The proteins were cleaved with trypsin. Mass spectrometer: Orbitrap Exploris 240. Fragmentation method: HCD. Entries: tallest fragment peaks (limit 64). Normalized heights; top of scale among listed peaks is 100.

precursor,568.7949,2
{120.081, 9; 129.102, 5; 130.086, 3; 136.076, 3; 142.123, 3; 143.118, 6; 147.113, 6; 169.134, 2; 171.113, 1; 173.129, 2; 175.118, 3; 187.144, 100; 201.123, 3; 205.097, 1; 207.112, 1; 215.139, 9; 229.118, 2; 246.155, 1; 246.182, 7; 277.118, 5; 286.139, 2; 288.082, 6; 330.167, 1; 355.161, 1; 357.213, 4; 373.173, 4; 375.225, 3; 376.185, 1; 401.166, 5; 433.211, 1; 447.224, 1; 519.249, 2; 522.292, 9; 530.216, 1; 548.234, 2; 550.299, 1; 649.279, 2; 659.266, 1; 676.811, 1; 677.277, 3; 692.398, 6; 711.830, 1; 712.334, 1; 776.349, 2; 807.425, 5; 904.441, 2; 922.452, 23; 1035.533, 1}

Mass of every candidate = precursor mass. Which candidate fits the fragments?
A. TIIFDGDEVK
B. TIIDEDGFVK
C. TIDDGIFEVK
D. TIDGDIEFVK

Option: C; peptide: TIDDGIFEVK.

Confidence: 0.99
Explained peaks: 120.08 imm F; 129.10 y1-H2O; 130.09 y1-NH3; 143.12 internal GI-CO; 147.11 y1; 171.11 internal GI; 187.14 a2; 201.12 internal ID-CO; 215.14 b2; 229.12 internal ID; 246.18 y2; 277.12 internal FE; 286.14 internal DGI; 288.08 internal DDG; 330.17 b3; 357.21 y3-H2O; 375.23 y3; 376.19 internal FEV; 401.17 internal IDDG; 433.21 internal DGIF; 447.22 internal GIFE; 522.29 y4; 692.40 y6; 807.43 y7; 904.44 y8-H2O; 922.45 y8; 1035.53 y9